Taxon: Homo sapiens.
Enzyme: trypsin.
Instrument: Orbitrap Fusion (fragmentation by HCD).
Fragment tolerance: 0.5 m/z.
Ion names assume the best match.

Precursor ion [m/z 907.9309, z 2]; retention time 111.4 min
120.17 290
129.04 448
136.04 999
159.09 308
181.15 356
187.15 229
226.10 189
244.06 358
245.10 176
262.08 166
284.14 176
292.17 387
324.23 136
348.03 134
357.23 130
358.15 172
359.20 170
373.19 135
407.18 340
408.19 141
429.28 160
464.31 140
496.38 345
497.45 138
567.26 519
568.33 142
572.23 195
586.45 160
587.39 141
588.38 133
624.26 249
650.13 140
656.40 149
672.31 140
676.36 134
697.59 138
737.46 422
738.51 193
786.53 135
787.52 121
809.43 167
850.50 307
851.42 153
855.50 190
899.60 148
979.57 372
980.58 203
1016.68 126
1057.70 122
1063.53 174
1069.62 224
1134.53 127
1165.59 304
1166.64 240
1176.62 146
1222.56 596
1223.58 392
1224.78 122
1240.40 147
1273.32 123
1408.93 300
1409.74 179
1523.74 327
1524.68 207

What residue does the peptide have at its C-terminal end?
The residue is arginine (R).

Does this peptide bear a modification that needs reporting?
Nope.

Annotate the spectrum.
262.08	y2
496.38	y4
624.26	y5
737.46	y6
850.50	y7
979.57	y8
1165.59	y9
1222.56	y10
1408.93	y11
1523.74	y12
292.17	b2
407.18	b3
650.13	b5
120.17	imm(F)
159.09	imm(W)
497.45	y4 M+1
738.51	y6 M+1
851.42	y7 M+1
980.58	y8 M+1
1166.64	y9 M+1
1223.58	y10 M+1
1409.74	y11 M+1
1524.68	y12 M+1

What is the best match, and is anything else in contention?
  YQDWGWEILQSFSR (99%)

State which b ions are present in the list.
b2, b3 and b5.